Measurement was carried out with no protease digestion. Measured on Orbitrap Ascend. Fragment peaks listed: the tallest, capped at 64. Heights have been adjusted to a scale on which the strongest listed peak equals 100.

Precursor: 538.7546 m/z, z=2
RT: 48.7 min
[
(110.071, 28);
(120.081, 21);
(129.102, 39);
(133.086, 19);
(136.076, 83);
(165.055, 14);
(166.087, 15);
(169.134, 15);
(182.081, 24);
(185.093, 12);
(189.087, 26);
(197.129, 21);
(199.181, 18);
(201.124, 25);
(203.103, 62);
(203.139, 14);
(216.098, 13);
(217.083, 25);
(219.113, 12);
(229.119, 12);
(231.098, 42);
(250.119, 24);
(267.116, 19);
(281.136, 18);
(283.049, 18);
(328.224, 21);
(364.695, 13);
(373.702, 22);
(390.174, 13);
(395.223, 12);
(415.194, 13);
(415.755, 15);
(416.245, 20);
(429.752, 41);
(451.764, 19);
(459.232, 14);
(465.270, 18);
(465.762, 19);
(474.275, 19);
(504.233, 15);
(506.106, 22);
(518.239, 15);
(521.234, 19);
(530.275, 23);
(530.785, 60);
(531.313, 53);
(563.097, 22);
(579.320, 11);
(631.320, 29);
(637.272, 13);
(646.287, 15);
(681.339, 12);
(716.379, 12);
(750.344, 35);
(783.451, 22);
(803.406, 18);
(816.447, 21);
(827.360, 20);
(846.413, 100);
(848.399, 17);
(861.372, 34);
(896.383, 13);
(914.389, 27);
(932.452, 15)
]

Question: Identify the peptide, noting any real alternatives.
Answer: {"TESQLQSHF": "almost certain, 99%"}

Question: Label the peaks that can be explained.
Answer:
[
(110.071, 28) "imm. H";
(120.081, 21) "imm. F";
(129.102, 39) "?";
(133.086, 19) "?";
(136.076, 83) "?";
(165.055, 14) "?";
(166.087, 15) "y1+";
(169.134, 15) "?";
(182.081, 24) "?";
(185.093, 12) "?";
(189.087, 26) "?";
(197.129, 21) "?";
(199.181, 18) "?";
(201.124, 25) "?";
(203.103, 62) "a2+";
(203.139, 14) "?";
(216.098, 13) "?";
(217.083, 25) "?";
(219.113, 12) "?";
(229.119, 12) "?";
(231.098, 42) "b2+";
(250.119, 24) "?";
(267.116, 19) "?";
(281.136, 18) "?";
(283.049, 18) "?";
(328.224, 21) "?";
(364.695, 13) "?";
(373.702, 22) "?";
(390.174, 13) "y3+";
(395.223, 12) "?";
(415.194, 13) "y7-NH3++";
(415.755, 15) "?";
(416.245, 20) "?";
(429.752, 41) "?";
(451.764, 19) "?";
(459.232, 14) "?";
(465.270, 18) "?";
(465.762, 19) "?";
(474.275, 19) "?";
(504.233, 15) "?";
(506.106, 22) "?";
(518.239, 15) "y4+";
(521.234, 19) "?";
(530.275, 23) "?";
(530.785, 60) "?";
(531.313, 53) "?";
(563.097, 22) "?";
(579.320, 11) "?";
(631.320, 29) "y5+";
(637.272, 13) "?";
(646.287, 15) "?";
(681.339, 12) "?";
(716.379, 12) "?";
(750.344, 35) "?";
(783.451, 22) "?";
(803.406, 18) "?";
(816.447, 21) "?";
(827.360, 20) "?";
(846.413, 100) "y7+";
(848.399, 17) "?";
(861.372, 34) "?";
(896.383, 13) "?";
(914.389, 27) "?";
(932.452, 15) "?"
]

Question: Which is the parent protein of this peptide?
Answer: DNA polymerase eta (POLH, Q9Y253), residues 282 to 290.

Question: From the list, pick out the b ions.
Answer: b2.

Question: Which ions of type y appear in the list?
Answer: y1, y3, y4, y5 and y7.